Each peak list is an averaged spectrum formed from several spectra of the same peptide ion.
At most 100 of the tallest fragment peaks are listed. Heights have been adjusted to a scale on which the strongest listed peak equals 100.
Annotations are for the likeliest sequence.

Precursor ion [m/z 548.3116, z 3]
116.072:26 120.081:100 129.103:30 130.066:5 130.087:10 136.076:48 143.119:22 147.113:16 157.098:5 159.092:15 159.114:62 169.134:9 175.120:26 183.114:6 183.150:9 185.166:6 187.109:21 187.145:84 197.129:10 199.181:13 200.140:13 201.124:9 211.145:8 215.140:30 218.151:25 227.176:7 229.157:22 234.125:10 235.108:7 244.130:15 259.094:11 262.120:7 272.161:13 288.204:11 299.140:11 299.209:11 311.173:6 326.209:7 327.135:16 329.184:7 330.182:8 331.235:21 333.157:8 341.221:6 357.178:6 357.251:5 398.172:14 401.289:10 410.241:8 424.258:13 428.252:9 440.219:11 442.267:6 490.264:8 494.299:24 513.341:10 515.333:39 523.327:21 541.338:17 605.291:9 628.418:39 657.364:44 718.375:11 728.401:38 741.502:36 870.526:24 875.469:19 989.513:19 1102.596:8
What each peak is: 120.08 F immonium | 129.10 y1-H2O | 130.09 y1-NH3 | 136.08 Y immonium | 147.11 y1 | 157.10 internal GV | 187.15 a2 | 197.13 b2-H2O | 200.14 y2-H2O | 201.12 y2-NH3 | 215.14 b2 | 218.15 y2 | 234.13 internal NF-CO | 235.11 internal AY | 262.12 internal NF | 272.16 b3 | 299.14 internal YY-CO | 327.14 internal YY | 329.18 y5++ | 331.24 y3 | 333.16 internal NFA | 341.22 internal LGIG | 398.17 internal AYY | 424.26 b5-H2O | 440.22 internal YYL | 442.27 b5 | 494.30 y4 | 513.34 a6 | 523.33 b6-H2O | 541.34 b6 | 657.36 y5 | 728.40 y6 | 875.47 y7 | 989.51 y8 | 1102.60 y9
Top hit: TLGIGVINFAYYLAK (prob. 99%)
Mods: none | Molecular formula: C80H123N17O20 | Calculated mass: 1641.9130 Da | Backbone bonds with an ion: 12 of 14 | Protein match: Ribonucleoside-diphosphate reductase 1 subunit alpha (nrdA, P00452) | Position in protein: 512-526 | Protein's organism: Escherichia coli | Order not fixed by the main ion series: T1-L2, I4-G5

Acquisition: The sample derives from Escherichia coli. Peptides were fragmented with HCD.